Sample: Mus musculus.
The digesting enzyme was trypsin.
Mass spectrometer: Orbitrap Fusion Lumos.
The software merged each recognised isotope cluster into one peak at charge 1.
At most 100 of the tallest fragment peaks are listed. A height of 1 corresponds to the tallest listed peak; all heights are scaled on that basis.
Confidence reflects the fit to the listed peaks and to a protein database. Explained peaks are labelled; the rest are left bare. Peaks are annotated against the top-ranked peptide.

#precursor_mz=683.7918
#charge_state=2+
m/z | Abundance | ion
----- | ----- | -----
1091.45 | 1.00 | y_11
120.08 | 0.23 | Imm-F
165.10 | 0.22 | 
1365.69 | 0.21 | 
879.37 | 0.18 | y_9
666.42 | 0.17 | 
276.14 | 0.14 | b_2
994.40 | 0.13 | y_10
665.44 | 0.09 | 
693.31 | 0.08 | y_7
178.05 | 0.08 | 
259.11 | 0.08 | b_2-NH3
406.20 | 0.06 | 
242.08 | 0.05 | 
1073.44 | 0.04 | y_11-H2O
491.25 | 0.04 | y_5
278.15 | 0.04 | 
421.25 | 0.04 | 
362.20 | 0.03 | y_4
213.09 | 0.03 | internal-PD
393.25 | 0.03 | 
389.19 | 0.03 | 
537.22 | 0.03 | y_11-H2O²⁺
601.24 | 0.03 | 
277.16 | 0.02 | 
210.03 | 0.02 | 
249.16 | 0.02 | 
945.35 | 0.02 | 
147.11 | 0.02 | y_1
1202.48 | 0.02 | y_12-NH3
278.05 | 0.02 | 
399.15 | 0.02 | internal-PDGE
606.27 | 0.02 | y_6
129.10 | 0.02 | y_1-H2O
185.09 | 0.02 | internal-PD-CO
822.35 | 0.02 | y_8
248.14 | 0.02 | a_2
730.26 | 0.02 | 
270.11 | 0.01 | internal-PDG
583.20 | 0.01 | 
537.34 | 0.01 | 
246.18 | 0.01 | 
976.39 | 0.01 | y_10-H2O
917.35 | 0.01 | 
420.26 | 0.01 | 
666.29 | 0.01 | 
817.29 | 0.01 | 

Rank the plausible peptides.
FQPDGESDESGAK
Reliability: very strong, 99%
Other candidates: none

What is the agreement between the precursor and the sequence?
m/z calculated: 683.7915. Resulting error: +0.4 ppm.